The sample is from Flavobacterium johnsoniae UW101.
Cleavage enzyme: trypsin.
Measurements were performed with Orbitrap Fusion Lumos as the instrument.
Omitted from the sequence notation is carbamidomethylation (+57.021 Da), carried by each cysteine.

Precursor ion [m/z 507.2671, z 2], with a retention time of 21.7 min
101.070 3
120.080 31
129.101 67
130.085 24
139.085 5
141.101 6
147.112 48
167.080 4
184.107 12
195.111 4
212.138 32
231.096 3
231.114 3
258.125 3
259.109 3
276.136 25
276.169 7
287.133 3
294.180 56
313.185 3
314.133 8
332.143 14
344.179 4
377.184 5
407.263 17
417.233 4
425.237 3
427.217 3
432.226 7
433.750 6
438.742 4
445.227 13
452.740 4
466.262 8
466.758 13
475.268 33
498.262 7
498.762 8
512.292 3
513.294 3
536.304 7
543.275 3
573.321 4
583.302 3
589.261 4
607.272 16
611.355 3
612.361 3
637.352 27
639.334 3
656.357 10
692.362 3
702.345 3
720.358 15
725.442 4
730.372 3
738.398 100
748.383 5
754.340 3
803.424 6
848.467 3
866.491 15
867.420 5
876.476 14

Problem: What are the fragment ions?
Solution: 147.112 y1; 294.180 y2; 407.263 y3; 536.304 y4; 637.352 y5; 738.398 y6; 866.491 y7; 433.750 y7^2; 276.136 b2; 377.184 b3; 607.272 b5; 720.358 b6; 867.420 b7; 129.101 y1-H2O; 130.085 y1-NH3; 276.169 y2-H2O; 425.237 y7-NH3^2; 212.138 b2-CH4SO; 258.125 b2-H2O; 259.109 b2-NH3; 313.185 b3-CH4SO; 543.275 b5-CH4SO; 589.261 b5-H2O; 656.357 b6-CH4SO; 702.345 b6-H2O; 803.424 b7-CH4SO; 692.362 a6; 475.268 p-CH4SO^2; 498.262 p-H2O^2; 231.096 int(TE); 314.133 int(TTE-H2O); 332.143 int(TTE); 344.179 int(TEI); 445.227 int(TTEI); 120.080 immonium F; 498.762 p-H2O^2+i

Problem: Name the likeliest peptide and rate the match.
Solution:
- M(ox)KTTEIFK - very high, 99%

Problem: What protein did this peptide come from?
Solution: Ribonucleoside-diphosphate reductase, alpha chain (Fjoh_4065, A5FCJ4), residues 362 to 369.

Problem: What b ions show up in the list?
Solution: b2, b3, b5, b6 and b7.